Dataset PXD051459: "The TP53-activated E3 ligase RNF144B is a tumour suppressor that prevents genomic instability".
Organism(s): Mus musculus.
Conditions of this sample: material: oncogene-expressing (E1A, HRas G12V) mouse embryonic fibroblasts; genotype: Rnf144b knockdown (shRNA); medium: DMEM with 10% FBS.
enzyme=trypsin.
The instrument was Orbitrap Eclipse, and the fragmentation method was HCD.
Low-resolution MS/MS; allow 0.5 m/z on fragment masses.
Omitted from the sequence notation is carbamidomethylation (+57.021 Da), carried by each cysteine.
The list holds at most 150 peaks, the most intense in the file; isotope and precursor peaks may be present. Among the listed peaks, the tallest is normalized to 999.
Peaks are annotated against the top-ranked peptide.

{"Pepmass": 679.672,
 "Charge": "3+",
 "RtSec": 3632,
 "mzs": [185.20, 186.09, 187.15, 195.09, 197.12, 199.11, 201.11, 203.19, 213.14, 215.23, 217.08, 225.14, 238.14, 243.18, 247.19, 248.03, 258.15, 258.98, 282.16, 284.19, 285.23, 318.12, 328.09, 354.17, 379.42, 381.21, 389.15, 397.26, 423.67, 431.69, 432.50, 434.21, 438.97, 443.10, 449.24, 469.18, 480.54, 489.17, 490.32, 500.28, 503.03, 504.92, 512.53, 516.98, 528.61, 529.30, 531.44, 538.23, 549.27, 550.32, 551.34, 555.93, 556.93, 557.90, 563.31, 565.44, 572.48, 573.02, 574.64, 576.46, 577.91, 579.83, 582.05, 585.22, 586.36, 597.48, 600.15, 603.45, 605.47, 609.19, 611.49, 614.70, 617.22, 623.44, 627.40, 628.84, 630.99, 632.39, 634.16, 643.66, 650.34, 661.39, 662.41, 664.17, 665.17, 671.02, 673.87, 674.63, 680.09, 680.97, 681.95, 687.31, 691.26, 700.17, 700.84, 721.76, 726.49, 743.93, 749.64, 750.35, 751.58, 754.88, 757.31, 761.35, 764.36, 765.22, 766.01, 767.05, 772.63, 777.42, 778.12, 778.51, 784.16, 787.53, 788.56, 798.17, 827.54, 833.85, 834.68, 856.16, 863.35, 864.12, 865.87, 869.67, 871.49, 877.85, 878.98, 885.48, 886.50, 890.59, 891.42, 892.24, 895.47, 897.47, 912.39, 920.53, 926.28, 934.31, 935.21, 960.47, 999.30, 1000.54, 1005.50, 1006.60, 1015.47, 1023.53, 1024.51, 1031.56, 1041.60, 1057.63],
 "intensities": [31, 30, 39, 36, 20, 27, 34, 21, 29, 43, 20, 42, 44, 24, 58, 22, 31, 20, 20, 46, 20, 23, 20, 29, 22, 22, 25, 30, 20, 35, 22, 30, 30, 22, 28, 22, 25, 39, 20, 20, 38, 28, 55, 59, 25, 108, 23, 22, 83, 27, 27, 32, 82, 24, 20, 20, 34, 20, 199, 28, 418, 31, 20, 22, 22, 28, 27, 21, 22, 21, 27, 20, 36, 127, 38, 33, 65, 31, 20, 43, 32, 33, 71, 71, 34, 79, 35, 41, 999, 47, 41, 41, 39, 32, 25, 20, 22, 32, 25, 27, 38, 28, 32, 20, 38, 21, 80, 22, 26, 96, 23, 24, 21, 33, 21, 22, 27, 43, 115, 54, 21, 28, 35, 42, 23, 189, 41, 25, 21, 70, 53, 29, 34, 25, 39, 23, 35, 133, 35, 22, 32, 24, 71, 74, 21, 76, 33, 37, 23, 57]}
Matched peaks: 549.27 y4+, 664.17 y5+ +D, 777.42 y6+ +L, 890.59 y7+ +I, 1005.50 y8+ +D, 833.85 y13++, 877.85 y14++ +S, 934.31 y15++ +I, 623.44 y15+++, 284.19 b3+ +GLI, 895.47 b8+, 516.98 b9++ +H, 574.64 b10++ +D, 630.99 b11++ +I, 687.31 b12++ +L, 673.87 prec-H2O+++, 550.32 y4+ isotope, 665.17 y5+ isotope
Ranked matches: {"GLISHMQQHDILDTLCR": 0.99}
Theoretical neutral mass: 2035.9932 Da
Explained intensity: 20%
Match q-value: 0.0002
Species: Mus musculus
Order not shown by the fragments: G1-L2, H5-Q8, T14-R17